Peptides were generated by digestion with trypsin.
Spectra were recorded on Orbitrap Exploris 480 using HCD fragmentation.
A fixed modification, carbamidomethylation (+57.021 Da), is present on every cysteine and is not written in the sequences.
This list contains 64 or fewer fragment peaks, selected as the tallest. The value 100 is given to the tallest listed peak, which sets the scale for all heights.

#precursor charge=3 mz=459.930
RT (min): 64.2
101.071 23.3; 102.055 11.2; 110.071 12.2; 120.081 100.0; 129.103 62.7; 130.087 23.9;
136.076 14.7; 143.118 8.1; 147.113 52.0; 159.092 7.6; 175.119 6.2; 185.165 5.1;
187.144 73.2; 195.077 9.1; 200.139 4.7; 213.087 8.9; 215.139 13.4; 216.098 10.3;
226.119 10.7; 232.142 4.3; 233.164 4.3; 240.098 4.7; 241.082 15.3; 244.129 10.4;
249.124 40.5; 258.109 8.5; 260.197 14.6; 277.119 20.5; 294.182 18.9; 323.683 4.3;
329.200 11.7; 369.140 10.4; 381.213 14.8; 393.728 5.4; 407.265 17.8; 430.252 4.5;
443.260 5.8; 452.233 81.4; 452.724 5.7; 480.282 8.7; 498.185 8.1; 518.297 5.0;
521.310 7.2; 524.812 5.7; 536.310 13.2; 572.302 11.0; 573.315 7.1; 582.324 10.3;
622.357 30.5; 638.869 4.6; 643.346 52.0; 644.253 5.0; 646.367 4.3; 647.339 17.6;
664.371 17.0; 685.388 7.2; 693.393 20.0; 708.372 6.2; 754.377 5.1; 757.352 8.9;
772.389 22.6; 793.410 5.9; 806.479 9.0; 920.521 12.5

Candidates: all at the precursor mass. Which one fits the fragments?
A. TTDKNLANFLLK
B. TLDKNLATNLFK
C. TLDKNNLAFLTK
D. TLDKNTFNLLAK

B, namely TLDKNLATNLFK. Matched ions (b and y): 4 for A, 14 for B, 8 for C and 8 for D.

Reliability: very high
Peak annotations: imm. F = 120.081 | y1-18 = 129.103 | y1-17 = 130.087 | y1 = 147.113 | a2 = 187.144 | b2 = 215.139 | y2 = 294.182 | y3 = 407.265 | y4 = 521.310 | y9^2 = 524.812 | b5 = 572.302 | y10-18^2 = 573.315 | y10^2 = 582.324 | y5 = 622.357 | y11^2 = 638.869 | b6 = 685.388 | y6 = 693.393 | y7 = 806.479 | y8 = 920.521